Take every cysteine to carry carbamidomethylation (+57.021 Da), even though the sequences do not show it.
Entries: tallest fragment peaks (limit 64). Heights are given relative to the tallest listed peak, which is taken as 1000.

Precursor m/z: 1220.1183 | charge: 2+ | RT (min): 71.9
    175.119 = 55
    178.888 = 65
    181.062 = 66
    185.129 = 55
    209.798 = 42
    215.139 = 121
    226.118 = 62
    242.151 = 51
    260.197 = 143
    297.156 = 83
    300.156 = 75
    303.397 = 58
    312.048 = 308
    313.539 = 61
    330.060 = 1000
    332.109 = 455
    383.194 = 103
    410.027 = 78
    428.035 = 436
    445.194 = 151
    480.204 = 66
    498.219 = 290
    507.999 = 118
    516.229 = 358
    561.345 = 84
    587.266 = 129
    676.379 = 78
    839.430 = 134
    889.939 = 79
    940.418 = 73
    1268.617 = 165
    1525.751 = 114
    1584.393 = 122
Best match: AITDDIATLSAVSQVDYDGMILK
ID confidence: 90%
Close rivals: none
Modified residues: none; Calculated monoisotopic mass: 2438.2251 Da; Mass error: -1.2 ppm; Bonds covered: 8 of 22; Neutral mass: 2438.222 Da; Residues whose order the peaks leave open: A1-I2, T3-D5, I6-L9, S10-V12, S13-D16, G19-I21, L22-K23
Fragment matches: b2 185.129 | y2 260.197 | int. DIA 300.156 | int. TDD 332.109 | b4-18 383.194 | int. ITDD 445.194 | b5-18 498.219 | b5 516.229 | y5 561.345 | y6 676.379 | y7 839.430 | y11 1268.617 | y14 1525.751

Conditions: Peptides were generated by digestion with trypsin.